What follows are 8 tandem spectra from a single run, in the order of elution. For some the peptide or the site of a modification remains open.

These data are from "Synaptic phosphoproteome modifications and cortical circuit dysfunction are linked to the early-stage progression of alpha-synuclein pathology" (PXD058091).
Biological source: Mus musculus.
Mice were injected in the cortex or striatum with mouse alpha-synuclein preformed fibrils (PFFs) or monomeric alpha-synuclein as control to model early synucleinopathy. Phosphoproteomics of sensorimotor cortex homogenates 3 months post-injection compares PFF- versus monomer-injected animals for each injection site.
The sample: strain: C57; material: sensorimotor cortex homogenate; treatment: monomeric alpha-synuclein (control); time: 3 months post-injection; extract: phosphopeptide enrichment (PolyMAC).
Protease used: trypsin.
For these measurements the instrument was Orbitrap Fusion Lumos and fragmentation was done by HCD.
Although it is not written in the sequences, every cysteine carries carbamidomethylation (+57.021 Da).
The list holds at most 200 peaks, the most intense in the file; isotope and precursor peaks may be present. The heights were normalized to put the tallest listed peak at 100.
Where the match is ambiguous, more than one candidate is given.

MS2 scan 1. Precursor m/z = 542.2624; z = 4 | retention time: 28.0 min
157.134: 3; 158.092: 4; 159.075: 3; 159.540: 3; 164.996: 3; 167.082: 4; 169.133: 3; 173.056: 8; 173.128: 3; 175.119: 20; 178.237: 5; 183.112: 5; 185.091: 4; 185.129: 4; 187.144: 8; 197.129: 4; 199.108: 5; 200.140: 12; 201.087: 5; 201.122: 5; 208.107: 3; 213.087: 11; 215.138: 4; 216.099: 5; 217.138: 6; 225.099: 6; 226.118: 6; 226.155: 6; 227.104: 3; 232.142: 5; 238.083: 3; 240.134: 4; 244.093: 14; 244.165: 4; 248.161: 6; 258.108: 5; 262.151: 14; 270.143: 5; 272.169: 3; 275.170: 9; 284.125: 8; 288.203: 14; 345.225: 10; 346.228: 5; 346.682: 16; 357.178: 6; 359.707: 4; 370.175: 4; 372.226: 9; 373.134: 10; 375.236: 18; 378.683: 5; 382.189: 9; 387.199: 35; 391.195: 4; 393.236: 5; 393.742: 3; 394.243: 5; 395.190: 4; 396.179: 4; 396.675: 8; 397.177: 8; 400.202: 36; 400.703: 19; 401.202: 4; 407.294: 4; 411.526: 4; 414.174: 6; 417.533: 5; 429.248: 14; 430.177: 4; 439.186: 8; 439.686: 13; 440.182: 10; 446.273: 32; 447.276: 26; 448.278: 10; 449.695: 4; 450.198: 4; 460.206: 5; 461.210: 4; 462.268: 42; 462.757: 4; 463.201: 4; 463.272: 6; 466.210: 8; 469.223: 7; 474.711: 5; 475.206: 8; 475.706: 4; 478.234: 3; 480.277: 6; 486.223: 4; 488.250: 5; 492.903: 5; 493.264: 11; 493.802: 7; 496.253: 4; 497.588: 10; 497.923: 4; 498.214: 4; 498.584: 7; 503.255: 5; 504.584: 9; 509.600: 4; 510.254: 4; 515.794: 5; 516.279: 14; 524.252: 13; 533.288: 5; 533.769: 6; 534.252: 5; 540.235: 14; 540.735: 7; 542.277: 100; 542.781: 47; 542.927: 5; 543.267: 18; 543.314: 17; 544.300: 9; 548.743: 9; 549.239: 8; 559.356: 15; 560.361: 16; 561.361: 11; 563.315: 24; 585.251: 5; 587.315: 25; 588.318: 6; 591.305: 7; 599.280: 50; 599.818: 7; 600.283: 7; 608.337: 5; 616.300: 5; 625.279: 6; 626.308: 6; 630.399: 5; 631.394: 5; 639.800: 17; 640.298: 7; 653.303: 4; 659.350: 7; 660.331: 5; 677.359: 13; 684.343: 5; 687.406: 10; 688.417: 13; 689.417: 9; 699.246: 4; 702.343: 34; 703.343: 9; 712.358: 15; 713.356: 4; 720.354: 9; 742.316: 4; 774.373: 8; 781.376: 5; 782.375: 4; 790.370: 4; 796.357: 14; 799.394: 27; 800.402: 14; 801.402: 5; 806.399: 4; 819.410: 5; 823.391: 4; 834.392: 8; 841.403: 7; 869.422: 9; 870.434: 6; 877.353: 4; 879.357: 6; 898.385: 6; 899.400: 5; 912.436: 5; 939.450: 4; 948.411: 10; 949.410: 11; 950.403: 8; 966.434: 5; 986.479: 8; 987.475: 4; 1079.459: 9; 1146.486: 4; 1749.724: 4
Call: AKPS(+79.97)PEHAPTISAPDASGPQK (99%)
Monoisotopic mass: 2165.0154 Da; Share of listed intensity explained: 23%; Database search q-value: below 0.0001
Matched peaks: 183.112 b2-NH3, 200.140 b2, 216.099 internal-ASG, 270.143 internal-APT, 275.170 y2, 284.125 internal-APD, 370.175 internal-SGPQ, 372.226 y3, 391.195 y8-H2O 2+, 400.202 y8 2+, 400.703 y8 2+ iso1, 401.202 y8 2+ iso2, 414.174 b7 2+, 429.248 y4, 449.695 b8 2+, 450.198 b8 2+ iso1, 498.214 b9 2+, 516.279 y5, 540.235 b10-NH3 2+, 540.735 b10-NH3 2+ iso1, 548.743 b10 2+, 587.315 y6, 588.318 y6 iso1, 599.818 b12-H3PO4 2+, 626.308 y13-NH3 2+, 639.800 b12-H2O 2+, 640.298 b12-H2O 2+ iso1, 684.343 y7-H2O, 699.246 internal-PS(+79.97)PEHA, 702.343 y7, 703.343 y7 iso1, 781.376 y8-H2O, 782.375 y8-H2O iso1, 790.370 b15 2+, 799.394 y8, 800.402 y8 iso1, 801.402 y8 iso2, 898.385 b8, 939.450 y10-H2O, 1079.459 b10-NH3
Further peaks fit a co-eluting peptide: DGAELPDPDR, charge 2, m/z 542.75; its peaks: 173.056 b2, 175.119 y1, 244.093 b3, 373.134 b4, 387.199 y3, 486.223 b5, 599.280 y5, 841.403 y7

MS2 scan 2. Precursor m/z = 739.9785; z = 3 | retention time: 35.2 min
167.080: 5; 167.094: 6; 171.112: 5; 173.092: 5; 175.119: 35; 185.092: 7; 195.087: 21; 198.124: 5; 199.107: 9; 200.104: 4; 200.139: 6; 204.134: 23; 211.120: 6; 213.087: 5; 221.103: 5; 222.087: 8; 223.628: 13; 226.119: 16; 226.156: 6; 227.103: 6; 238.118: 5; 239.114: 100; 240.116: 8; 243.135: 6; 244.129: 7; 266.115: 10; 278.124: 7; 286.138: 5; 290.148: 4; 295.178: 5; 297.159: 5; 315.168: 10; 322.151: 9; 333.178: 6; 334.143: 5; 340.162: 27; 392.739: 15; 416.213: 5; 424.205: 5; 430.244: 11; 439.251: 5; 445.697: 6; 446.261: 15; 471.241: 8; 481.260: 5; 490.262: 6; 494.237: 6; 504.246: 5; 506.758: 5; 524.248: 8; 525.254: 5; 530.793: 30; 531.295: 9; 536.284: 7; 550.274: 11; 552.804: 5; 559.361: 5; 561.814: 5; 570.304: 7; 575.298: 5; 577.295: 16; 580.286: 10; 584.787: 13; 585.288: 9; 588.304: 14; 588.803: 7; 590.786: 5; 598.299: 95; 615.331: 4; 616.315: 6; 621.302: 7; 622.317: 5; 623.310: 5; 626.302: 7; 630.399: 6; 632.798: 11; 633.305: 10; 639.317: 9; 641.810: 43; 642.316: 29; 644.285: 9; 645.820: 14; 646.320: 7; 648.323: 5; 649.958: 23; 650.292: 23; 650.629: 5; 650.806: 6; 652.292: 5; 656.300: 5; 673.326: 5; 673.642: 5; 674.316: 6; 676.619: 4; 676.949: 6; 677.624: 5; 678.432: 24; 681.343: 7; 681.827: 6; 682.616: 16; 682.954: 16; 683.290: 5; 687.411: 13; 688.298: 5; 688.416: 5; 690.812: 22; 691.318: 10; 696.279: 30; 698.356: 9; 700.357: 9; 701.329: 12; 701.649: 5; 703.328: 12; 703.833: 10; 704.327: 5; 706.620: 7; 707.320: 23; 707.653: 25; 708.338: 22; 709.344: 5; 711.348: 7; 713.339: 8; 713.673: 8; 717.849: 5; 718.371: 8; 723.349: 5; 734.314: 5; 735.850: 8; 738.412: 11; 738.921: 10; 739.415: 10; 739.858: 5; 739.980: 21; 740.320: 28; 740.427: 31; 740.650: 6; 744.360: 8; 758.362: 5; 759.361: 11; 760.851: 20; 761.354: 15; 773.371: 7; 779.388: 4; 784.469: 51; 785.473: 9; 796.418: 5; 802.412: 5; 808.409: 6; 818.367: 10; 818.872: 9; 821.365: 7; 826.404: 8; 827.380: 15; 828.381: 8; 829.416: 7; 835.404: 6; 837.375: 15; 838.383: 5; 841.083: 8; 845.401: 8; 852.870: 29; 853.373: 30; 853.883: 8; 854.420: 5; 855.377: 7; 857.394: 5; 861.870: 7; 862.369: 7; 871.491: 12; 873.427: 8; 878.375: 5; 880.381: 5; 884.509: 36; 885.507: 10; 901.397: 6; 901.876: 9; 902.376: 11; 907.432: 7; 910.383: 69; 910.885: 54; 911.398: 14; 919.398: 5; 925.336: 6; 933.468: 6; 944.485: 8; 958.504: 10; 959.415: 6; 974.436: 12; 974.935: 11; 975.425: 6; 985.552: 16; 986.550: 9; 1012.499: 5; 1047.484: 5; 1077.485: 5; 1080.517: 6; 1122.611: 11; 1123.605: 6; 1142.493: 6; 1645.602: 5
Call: TAKDS(+79.97)DDDDDVTVTVDRDR (99%)
Monoisotopic mass: 2216.9070 Da; Share of listed intensity explained: 27%
Matched peaks: 173.092 b2, 175.119 y1, 223.628 y3 2+, 290.148 y2, 315.168 internal-AKD, 416.213 b4, 481.260 y8 2+, 530.793 y9 2+, 531.295 y9 2+ iso1, 588.304 y10 2+, 588.803 y10 2+ iso1, 645.820 y11 2+, 646.320 y11 2+ iso1, 682.616 y17 3+, 682.954 y17 3+ iso1, 683.290 y17 3+ iso2, 703.328 y12 2+, 703.833 y12 2+ iso1, 707.320 precursor-H3PO4 3+, 707.653 precursor-H3PO4 3+ iso1, 734.314 precursor-NH3 3+, 739.980 precursor 3+, 740.320 precursor 3+ iso1, 740.650 precursor 3+ iso2, 744.360 y6-NH3, 760.851 y13 2+, 761.354 y13 2+ iso1, 818.367 y14 2+, 818.872 y14 2+ iso1, 852.870 y15-H3PO4 2+, 853.373 y15-H3PO4 2+ iso1, 901.876 y15 2+, 902.376 y15 2+ iso1, 910.383 y16-H3PO4 2+, 910.885 y16-H3PO4 2+ iso1, 944.485 y8-NH3, 974.436 y17-H3PO4 2+, 974.935 y17-H3PO4 2+ iso1

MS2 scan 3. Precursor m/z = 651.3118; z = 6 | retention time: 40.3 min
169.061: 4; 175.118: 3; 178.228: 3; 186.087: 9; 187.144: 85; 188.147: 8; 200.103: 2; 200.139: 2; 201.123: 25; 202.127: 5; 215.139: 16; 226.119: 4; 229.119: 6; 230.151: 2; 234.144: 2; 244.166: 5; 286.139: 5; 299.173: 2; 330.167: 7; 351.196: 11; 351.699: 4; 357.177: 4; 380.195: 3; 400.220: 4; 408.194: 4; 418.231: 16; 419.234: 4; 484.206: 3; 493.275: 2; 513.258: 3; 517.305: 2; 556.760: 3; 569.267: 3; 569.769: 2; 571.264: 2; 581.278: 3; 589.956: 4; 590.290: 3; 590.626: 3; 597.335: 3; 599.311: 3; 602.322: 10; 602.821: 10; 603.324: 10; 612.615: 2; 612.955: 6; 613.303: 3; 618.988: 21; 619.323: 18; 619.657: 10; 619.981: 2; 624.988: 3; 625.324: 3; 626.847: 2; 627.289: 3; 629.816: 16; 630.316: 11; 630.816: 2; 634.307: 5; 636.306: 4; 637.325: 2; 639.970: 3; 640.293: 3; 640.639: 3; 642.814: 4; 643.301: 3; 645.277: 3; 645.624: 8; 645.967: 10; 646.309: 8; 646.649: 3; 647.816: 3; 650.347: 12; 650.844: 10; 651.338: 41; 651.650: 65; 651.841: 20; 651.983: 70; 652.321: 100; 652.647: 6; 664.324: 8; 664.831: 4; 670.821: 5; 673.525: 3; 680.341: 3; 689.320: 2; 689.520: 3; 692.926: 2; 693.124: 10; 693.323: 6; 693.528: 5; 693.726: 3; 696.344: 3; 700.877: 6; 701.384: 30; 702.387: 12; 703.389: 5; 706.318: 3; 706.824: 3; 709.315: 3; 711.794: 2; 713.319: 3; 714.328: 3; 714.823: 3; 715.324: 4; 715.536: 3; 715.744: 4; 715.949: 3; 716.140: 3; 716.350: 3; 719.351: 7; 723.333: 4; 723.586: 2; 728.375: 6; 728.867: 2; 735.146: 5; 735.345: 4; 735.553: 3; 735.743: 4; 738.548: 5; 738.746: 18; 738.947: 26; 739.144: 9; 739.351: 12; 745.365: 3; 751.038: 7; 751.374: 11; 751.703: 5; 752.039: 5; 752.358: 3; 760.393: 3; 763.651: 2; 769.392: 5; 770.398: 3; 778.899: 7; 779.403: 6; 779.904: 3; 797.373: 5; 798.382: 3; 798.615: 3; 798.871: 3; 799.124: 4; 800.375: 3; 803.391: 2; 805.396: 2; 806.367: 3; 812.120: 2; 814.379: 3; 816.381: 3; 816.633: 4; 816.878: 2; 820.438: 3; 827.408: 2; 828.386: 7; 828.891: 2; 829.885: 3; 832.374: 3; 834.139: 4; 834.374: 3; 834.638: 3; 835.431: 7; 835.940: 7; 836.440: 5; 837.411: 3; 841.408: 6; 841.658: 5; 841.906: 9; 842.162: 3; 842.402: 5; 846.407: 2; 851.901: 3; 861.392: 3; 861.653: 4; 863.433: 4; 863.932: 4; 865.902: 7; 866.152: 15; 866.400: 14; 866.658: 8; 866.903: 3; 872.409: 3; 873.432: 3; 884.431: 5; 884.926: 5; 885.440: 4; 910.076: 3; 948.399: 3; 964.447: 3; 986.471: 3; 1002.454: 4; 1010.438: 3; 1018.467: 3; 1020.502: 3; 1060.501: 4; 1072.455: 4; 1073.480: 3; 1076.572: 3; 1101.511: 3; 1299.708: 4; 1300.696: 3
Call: TIDLGAAAHYTGDKAS(+79.97)PDQNASTHTPQSSAKPSVPSSK (55%); else TIDLGAAAHY(+79.97)TGDKASPDQNASTHTPQSSAKPSVPSSK (20%)
Too few site-determining ions to place the modification firmly.
Matched peaks, taking the likeliest candidate: 187.144 a2, 188.147 a2 iso1, 200.103 internal-GAA, 215.139 b2, 234.144 y2, 286.139 internal-DLG, 330.167 b3, 351.196 y7 2+, 351.699 y7 2+ iso1, 357.177 internal-DLGA, 400.220 y4-H2O, 418.231 y4, 419.234 y4 iso1, 517.305 y5, 680.341 y20 3+, 700.877 y14 2+, 701.384 y7, 702.387 y7 iso1, 703.389 y7 iso2, 751.038 y22 3+, 751.374 y22 3+ iso1, 751.703 y22 3+ iso2, 752.039 y22 3+ iso3, 760.393 y15-H2O 2+, 863.433 y17 2+, 863.932 y17 2+ iso1, 866.400 b17-H2O 2+, 866.903 b17-H2O 2+ iso1, 1018.467 y29 3+

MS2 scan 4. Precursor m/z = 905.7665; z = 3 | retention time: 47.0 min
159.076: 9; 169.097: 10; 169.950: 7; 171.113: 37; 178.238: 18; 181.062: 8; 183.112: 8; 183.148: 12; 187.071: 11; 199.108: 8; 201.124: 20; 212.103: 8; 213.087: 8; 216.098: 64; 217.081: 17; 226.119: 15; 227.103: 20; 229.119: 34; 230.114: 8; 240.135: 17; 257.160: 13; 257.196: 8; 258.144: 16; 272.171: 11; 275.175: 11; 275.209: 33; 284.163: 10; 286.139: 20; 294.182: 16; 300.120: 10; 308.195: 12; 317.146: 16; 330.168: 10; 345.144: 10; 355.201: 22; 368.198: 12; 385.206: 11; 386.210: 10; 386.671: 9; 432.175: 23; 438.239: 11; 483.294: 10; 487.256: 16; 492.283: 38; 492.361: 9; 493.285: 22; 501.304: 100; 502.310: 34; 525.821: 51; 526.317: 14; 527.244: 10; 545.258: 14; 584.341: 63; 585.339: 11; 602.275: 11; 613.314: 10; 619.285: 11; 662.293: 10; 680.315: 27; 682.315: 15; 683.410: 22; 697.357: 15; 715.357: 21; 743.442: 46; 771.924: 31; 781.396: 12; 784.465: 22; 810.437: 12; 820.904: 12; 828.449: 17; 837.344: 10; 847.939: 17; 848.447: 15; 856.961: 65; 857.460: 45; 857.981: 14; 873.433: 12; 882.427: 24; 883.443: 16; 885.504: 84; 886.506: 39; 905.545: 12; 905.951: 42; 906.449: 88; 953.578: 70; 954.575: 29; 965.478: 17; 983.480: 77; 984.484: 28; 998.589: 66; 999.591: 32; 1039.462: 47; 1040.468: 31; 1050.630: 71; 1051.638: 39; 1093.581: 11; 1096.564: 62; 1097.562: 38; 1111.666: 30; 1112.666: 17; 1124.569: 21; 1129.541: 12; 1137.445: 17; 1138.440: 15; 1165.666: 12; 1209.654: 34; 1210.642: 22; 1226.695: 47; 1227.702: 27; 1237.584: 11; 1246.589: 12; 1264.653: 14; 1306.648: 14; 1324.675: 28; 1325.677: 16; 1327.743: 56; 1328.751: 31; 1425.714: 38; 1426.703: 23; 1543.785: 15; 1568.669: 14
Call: VEMPRQNS(+79.97)DPTSENPPLPTRIEK (90%)
Monoisotopic mass: 2714.2735 Da; Share of listed intensity explained: 17%
Matched peaks: 201.124 a2, 229.119 b2, 258.144 y2-H2O, 525.821 y9 2+, 613.314 b5, 619.285 b11-H3PO4 2+, 743.442 y6, 953.578 y8, 954.575 y8 iso1, 1039.462 b9-H3PO4, 1040.468 b9-H3PO4 iso1, 1050.630 y9, 1051.638 y9 iso1, 1137.445 b9, 1138.440 b9 iso1

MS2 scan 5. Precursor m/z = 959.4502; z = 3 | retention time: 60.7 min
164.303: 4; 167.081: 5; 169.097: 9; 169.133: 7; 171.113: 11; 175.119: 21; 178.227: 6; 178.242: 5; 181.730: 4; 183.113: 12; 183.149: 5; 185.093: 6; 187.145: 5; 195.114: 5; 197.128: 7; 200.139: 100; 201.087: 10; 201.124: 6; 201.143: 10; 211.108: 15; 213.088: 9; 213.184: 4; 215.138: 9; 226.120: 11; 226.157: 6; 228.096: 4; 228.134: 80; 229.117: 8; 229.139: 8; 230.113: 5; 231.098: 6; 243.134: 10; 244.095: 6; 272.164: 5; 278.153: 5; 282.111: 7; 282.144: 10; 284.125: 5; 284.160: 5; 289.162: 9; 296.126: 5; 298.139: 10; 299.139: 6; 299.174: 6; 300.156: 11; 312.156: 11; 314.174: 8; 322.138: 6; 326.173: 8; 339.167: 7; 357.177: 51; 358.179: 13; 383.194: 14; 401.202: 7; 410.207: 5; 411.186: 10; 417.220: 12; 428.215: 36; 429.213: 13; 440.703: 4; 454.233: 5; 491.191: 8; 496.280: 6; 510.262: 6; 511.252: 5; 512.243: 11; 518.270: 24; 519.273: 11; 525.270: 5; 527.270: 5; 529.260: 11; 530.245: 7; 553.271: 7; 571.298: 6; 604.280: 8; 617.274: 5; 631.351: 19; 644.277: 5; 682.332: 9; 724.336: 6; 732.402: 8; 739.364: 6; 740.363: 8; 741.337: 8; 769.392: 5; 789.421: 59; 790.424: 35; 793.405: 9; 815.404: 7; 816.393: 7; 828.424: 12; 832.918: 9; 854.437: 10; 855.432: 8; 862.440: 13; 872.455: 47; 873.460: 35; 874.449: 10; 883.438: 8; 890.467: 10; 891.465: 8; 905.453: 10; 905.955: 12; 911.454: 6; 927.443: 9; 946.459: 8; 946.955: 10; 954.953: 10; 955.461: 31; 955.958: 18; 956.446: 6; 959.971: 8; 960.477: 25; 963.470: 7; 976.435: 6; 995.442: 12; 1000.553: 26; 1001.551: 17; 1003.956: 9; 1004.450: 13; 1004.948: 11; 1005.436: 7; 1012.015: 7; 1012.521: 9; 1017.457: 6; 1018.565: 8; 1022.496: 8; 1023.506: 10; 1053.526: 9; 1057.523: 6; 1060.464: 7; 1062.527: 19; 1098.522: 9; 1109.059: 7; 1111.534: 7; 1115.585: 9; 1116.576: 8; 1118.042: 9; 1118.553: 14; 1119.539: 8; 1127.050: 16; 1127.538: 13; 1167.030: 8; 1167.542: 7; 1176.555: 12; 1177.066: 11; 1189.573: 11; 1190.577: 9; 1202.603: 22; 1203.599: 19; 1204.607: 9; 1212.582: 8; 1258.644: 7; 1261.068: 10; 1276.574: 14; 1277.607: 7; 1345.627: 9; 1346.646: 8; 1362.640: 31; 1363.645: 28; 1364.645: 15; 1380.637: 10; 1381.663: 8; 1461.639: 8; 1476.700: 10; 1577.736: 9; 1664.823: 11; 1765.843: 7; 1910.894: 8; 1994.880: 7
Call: NLEAVETLGSTSTICSDKT(+79.97)GTLTQNR (50%); else NLEAVETLGSTSTICS(+79.97)DKTGTLTQNR (25%); else NLEAVETLGSTS(+79.97)TICSDKTGTLTQNR (5%); else NLEAVETLGS(+79.97)TSTICSDKTGTLTQNR (5%)
Too few site-determining ions to place the modification firmly.
Matched peaks, taking the likeliest candidate: 171.113 internal-AV, 175.119 y1, 187.145 internal-TL-CO, 197.128 internal-TL-H2O, 200.139 a2, 201.087 internal-EA, 201.124 internal-VE-CO, 201.143 a2 iso1, 211.108 b2-NH3, 213.088 internal-ET-H2O, 215.138 internal-TL, 228.134 b2, 229.117 internal-VE, 229.139 b2 iso1, 230.113 internal-TQ, 231.098 internal-ET, 243.134 internal-LE, 282.144 internal-EAV-H2O, 289.162 y2, 300.156 internal-EAV, 314.174 internal-LEA, 339.167 b3-H2O, 357.177 b3, 358.179 b3 iso1, 401.202 internal-AVET, 410.207 b4-H2O, 411.186 b4-NH3, 417.220 y3, 428.215 b4, 491.191 internal-CSDK, 510.262 b5-NH3, 518.270 y4, 519.273 y4 iso1, 631.351 y5, 732.402 y6, 739.364 b7-H2O, 789.421 y7, 790.424 y7 iso1, 872.455 y8-H3PO4, 873.460 y8-H3PO4 iso1, 954.953 y18-H3PO4 2+, 995.442 y18-NH3 2+, 1000.553 y9-H3PO4, 1001.551 y9-H3PO4 iso1, 1003.956 y18 2+, 1004.450 y18 2+ iso1, 1004.948 y18 2+ iso2, 1098.522 y9, 1115.585 y10-H3PO4, 1167.030 y21-NH3 2+, 1167.542 y21-NH3 2+ iso1, 1202.603 b12, 1203.599 b12 iso1, 1204.607 b12 iso2, 1362.640 y12-H3PO4, 1363.645 y12-H3PO4 iso1, 1364.645 y12-H3PO4 iso2, 1381.663 y25 2+

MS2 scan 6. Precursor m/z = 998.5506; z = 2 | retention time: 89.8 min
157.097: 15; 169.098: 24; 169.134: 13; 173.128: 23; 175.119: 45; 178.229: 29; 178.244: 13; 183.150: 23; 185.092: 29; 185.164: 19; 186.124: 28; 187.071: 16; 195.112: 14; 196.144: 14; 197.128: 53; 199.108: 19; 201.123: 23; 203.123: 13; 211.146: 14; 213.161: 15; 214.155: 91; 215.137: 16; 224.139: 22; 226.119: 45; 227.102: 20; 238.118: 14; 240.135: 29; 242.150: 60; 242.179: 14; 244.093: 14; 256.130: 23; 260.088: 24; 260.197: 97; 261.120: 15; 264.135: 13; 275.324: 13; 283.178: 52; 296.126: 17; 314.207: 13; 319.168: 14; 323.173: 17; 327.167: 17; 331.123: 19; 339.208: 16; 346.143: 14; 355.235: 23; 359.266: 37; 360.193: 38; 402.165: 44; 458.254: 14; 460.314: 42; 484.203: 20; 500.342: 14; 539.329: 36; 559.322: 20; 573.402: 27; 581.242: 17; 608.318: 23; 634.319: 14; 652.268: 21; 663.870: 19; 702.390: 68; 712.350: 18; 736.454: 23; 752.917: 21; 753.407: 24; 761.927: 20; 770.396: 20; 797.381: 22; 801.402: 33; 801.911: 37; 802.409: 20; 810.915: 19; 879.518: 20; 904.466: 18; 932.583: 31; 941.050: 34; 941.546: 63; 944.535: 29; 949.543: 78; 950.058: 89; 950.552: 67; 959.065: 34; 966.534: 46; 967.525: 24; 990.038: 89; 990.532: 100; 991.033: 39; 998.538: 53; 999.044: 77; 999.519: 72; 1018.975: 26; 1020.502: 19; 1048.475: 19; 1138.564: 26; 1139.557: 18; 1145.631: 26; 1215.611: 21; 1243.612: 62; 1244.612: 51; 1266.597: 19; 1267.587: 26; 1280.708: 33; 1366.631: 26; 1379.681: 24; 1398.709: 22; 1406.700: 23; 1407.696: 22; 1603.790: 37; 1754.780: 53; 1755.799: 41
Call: QILS(+79.97)ADLRSPVYLTVLK (75%); else QILSADLRS(+79.97)PVYLTVLK (20%)
Too few site-determining ions to place the modification firmly.
Matched peaks, taking the likeliest candidate: 214.155 a2, 224.139 b2-H2O, 242.150 b2, 260.197 y2, 314.207 internal-LTV, 355.235 b3, 359.266 y3, 360.193 internal-PVY, 460.314 y4, 573.402 y5, 712.350 b12 2+, 932.583 y8, 966.534 b9-H3PO4, 990.038 precursor-NH3 2+, 990.532 precursor-NH3 2+ iso1, 991.033 precursor-NH3 2+ iso2, 1243.612 b11-NH3, 1244.612 b11-NH3 iso1
Further peaks fit a co-eluting peptide: SGDAAIVDMVPGKPMCVESFSDYPPLGR, charge 3, m/z 999.14; its peaks: 175.119 y1, 260.088 b3, 331.123 b4, 402.165 b5, 539.329 y5, 702.390 y6, 1754.780 y15

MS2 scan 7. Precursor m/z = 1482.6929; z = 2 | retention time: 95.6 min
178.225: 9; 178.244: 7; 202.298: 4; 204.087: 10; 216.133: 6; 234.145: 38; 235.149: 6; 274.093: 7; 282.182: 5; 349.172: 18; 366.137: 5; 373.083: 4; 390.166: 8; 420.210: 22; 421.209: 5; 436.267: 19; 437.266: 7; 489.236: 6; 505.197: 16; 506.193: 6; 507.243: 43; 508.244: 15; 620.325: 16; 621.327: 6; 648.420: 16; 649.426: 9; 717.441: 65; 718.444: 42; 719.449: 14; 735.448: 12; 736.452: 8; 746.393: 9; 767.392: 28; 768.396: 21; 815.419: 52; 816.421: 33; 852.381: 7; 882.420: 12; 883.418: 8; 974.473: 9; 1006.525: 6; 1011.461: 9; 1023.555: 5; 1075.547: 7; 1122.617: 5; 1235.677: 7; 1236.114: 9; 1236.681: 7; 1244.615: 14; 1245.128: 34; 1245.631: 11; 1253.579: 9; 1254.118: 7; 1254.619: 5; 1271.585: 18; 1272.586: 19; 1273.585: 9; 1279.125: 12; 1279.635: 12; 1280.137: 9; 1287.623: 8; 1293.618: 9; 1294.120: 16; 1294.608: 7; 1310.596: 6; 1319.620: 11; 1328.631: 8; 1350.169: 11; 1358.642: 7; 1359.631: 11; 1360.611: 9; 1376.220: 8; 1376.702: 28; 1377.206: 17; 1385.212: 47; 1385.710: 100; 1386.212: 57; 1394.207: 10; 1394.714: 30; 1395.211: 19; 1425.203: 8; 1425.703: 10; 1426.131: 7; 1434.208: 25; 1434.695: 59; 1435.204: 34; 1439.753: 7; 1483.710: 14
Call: VLS(+79.97)PLRS(+79.97)PPLLGSESPYEDFLSADSK (60%); else VLS(+79.97)PLRSPPLLGSES(+79.97)PYEDFLSADSK (35%)
Too few site-determining ions to place the modification firmly.
Matched peaks, taking the likeliest candidate: 216.133 y2-H2O, 234.145 y2, 235.149 y2 iso1, 282.182 b3-H3PO4, 349.172 y3, 390.166 internal-PYE, 420.210 y4, 421.209 y4 iso1, 489.236 y5-H2O, 505.197 internal-PYED, 507.243 y5, 508.244 y5 iso1, 620.325 y6, 621.327 y6 iso1, 648.420 b6-H3PO4, 649.426 b6-H3PO4 iso1, 746.393 b6, 767.392 y7, 768.396 y7 iso1, 815.419 b7-H3PO4, 816.421 b7-H3PO4 iso1, 882.420 y8, 883.418 y8 iso1, 1011.461 y9, 1122.617 b10-H3PO4, 1253.579 y11-H2O, 1271.585 y11, 1272.586 y11 iso1, 1273.585 y11 iso2

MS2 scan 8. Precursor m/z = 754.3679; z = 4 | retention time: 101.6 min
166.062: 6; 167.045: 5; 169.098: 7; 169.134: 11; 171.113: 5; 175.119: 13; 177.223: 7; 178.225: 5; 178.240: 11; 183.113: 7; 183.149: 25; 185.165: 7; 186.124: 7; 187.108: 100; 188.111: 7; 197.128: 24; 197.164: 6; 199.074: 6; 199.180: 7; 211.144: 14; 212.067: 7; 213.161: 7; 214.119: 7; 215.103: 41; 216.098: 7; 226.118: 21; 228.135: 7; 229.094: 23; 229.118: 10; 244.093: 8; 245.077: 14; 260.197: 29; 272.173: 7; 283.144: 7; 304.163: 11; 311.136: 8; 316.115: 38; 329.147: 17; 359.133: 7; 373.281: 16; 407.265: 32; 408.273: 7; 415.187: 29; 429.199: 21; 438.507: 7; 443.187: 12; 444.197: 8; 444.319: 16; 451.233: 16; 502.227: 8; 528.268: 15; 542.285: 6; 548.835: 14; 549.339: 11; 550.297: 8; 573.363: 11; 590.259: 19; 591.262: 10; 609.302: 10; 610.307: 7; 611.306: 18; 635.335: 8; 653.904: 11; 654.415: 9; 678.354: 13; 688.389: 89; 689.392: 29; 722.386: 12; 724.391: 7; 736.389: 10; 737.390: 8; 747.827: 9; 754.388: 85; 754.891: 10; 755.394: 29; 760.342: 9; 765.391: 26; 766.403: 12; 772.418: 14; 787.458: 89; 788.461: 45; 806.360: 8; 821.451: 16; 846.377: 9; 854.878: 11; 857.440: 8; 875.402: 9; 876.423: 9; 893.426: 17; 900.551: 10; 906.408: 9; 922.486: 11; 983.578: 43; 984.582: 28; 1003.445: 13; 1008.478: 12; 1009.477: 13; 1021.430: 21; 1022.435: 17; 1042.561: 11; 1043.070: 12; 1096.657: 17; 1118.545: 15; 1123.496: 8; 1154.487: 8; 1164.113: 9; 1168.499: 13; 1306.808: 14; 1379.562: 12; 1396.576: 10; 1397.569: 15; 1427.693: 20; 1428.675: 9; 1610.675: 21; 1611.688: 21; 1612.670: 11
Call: DVNNFDQDFTREEPILT(+79.97)LVDEAIIK (99%)
Monoisotopic mass: 3013.4322 Da; Share of listed intensity explained: 43%; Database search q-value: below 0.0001
Matched peaks: 187.108 a2, 188.111 a2 iso1, 215.103 b2, 260.197 y2, 311.136 b3-H2O, 316.115 internal-DEA, 329.147 b3, 373.281 y3, 429.199 internal-DEAI, 443.187 b4, 444.319 y4, 548.835 y10-H3PO4 2+, 549.339 y10-H3PO4 2+ iso1, 573.363 y5, 590.259 b5, 591.262 b5 iso1, 653.904 y12-H3PO4 2+, 688.389 y6, 689.392 y6 iso1, 787.458 y7, 788.461 y7 iso1, 983.578 y9-H3PO4, 984.582 y9-H3PO4 iso1, 1042.561 y18-H3PO4 2+, 1043.070 y18-H3PO4 2+ iso1, 1096.657 y10-H3PO4, 1164.113 y20-H3PO4 2+, 1306.808 y12-H3PO4, 1610.675 b13, 1611.688 b13 iso1